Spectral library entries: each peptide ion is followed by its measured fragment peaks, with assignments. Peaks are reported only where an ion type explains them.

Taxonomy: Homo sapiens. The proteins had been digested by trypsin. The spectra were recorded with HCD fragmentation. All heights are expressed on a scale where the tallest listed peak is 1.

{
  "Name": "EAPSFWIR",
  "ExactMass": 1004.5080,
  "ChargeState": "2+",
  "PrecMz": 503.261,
  "msms": [[120.081, 0.067, "Imm-F"], [157.097, 0.086, "int. PS-CO"], [167.082, 0.058, "int. PS-H2O"], [173.092, 0.122, "a2"], [175.119, 0.085, "y1"], [183.076, 0.077, "b2-H2O"], [185.093, 0.076, "int. PS"], [403.219, 0.513, "y6++"], [474.280, 0.460, "y3"], [621.350, 0.563, "y4"], [708.382, 1.000, "y5"], [805.442, 0.545, "y6"]]
}
Conf.: confident